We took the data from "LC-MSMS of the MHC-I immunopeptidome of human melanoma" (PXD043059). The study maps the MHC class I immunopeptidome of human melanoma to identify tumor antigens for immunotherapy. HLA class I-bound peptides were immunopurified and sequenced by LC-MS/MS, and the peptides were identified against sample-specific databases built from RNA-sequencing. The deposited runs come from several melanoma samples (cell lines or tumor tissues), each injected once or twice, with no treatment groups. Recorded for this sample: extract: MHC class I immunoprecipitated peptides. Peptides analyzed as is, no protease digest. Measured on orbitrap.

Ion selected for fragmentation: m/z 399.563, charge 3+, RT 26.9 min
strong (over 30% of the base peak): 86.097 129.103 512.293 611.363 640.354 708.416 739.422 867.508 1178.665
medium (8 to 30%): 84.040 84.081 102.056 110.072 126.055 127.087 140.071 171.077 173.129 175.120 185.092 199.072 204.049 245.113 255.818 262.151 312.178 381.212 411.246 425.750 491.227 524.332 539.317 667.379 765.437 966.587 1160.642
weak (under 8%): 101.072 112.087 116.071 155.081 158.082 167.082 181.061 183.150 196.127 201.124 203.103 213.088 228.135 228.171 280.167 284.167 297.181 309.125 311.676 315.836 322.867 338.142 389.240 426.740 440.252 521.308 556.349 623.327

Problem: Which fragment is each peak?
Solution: [(867.51, "y7"), (739.42, "y6"), (86.10, "imm(L/I)"), (512.29, "y4"), (640.35, "y5"), (262.15, "y2"), (175.12, "y1"), (110.07, "imm(H)"), (84.08, "imm(K-NH3)"), (102.06, "a1"), (539.32, "b5-H2O"), (966.59, "y8"), (667.38, "b6-H2O"), (425.75, "y7-NH3²⁺"), (311.68, "y5-H2O²⁺"), (101.07, "imm(Q)"), (213.09, "b2-H2O"), (203.10, "a2"), (623.33, "y5-NH3"), (112.09, "imm(R-NH3)"), (322.87, "y8³⁺"), (440.25, "b4-H2O")]

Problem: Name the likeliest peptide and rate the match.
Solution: ETVKVQIHSR (0.99)